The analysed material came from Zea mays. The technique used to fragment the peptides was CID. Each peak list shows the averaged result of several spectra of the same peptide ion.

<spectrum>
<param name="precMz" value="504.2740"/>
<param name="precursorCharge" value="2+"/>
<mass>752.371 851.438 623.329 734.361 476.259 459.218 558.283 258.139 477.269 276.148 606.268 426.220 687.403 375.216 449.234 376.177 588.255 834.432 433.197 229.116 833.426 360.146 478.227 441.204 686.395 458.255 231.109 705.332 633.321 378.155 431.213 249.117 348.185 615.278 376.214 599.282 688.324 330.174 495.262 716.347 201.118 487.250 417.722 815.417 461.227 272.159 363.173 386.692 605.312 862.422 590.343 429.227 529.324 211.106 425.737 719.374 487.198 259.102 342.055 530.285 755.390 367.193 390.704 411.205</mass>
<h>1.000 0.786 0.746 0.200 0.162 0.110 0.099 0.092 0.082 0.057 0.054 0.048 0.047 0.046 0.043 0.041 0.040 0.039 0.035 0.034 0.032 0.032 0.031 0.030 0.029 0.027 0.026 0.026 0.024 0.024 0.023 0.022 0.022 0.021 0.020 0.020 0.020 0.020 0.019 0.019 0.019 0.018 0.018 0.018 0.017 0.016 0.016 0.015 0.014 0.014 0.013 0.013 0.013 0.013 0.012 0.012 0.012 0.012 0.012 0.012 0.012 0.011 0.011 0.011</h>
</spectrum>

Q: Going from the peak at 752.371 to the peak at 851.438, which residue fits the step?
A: The gap amounts to 99.067; the matching residue is valine (V) at residue mass 99.068.

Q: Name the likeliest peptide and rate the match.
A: {"GVVEFTVEK": 0.99}

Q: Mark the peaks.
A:
276.148	y2
375.216	y3
476.259	y4
623.329	y5
752.371	y6
851.438	y7
426.220	y7(2+)
633.321	b6
258.139	y2-H2O
458.255	y4-H2O
605.312	y5-H2O
734.361	y6-H2O
833.426	y7-H2O
367.193	b4-H2O
495.262	prec-H2O(2+)
201.118	int TV
211.106	int VE-H2O
229.116	int VE
231.109	int FT-H2O
249.117	int FT
330.174	int FTV-H2O
348.185	int FTV
360.146	int EFT-H2O
376.177	int VEF
378.155	int EFT
376.214	y3 M+1
477.269	y4 M+1

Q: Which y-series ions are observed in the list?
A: y2, y3, y4, y5, y6 and y7.

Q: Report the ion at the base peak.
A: The peak at m/z 752.371 comes from y6, that is, the last 6 residues (EFTVEK), charge 1+.